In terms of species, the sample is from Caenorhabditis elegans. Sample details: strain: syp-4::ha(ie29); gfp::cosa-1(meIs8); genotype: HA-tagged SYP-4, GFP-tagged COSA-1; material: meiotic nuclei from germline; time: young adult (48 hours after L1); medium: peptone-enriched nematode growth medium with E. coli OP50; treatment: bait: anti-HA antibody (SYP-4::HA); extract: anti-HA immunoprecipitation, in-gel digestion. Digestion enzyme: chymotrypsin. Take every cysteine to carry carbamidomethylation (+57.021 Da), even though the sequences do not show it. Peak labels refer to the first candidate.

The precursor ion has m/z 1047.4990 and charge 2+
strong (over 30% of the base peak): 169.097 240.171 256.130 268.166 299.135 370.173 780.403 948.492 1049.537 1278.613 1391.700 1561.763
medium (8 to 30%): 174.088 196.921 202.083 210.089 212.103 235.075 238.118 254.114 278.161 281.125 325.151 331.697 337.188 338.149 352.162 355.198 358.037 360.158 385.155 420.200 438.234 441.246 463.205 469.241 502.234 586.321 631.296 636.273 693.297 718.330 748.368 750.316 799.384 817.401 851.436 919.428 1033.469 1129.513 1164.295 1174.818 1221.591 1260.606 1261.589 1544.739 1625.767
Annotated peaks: y6 (586.321) | y8 (780.403) | y9 (851.436) | y10 (948.492) | y11 (1049.537) | y13 (1221.591) | y14 (1278.613) | y15 (1391.700) | y17 (1625.767) | b2 (202.083) | b3 (299.135) | b4 (370.173) | b5 (469.241) | y14-H2O (1260.606) | y14-NH3 (1261.589) | y14-NH3^2 (631.296) | y17-CH4SO (1561.763) | b3-H2O (281.125) | b4-H2O (352.162) | a2 (174.088) | a5 (441.246) | int. PA (169.097) | int. PN (212.103) | int. SM[+15.9949] (235.075) | int. SPA-H2O (238.118) | int. SPA (256.130) | int. PAV (268.166) | int. SPAV (355.198) | int. PAHGG (420.200) | int. PAVSM[+15.9949] (502.234)
ID: NSPAVSM[+15.9949]LGGDTPAHGGPNSVL
How sure: very strong
Formula: C87H140N26O32S | Error: -0.6 ppm | Explained intensity: 72% | Cleavages seen: 12 of 21 | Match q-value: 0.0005 | Organism: Caenorhabditis elegans | Observed mass: 2092.983 Da